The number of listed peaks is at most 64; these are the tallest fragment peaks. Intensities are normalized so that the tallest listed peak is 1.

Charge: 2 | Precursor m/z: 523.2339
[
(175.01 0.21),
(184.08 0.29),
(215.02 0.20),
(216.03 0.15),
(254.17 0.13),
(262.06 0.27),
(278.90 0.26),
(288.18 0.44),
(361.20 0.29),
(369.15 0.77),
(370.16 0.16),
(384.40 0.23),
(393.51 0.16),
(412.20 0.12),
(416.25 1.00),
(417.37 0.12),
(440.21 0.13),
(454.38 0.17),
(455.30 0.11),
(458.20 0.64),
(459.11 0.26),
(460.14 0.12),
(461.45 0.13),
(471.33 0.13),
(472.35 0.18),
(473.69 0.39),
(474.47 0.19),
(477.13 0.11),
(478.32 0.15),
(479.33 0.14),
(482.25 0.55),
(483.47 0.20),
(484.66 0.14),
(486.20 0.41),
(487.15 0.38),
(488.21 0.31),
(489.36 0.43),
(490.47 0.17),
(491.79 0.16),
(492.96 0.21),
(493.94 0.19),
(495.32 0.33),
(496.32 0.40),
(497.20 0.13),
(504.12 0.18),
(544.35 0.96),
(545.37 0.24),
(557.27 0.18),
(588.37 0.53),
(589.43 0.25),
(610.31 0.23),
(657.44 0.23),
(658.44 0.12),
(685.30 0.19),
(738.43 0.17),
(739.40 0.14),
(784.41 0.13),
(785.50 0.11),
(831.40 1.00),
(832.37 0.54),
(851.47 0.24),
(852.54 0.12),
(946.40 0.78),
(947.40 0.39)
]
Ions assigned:
215.02	b2
262.06	y2
361.20	y3
416.25	y6(2+)
440.21	b3-H2O
458.20	b3
459.11	b3 iso1
471.33	y4-H2O
473.69	y7(2+)
489.36	y4
490.47	y4 iso1
557.27	b4
588.37	y5
589.43	y5 iso1
685.30	b5
784.41	b6
831.40	y6
832.37	y6 iso1
946.40	y7
947.40	y7 iso1
Proposed sequence: VDY[Phospho]VQVDK
Confidence: confident, 99%
Calculated monoisotopic mass: 1044.4529 Da; Matched intensity: 43%; Species: Homo sapiens; Precursor neutral mass: 1044.453 Da

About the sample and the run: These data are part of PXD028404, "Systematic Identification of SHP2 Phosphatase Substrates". This sample is of Homo sapiens origin. Recorded for this sample: strain: HEK293 SHP2 knockout; material: cells; genotype: SHP2 C459S/D425A substrate-trapping mutant; treatment: EGF; extract: global, PT66 phosphotyrosine antibody and PolyMAC enrichment. Enzymatic digestion was performed using trypsin. Note that the data were acquired on LTQ Orbitrap Velos with CID fragmentation. Low-resolution MS/MS; allow 0.5 m/z on fragment masses.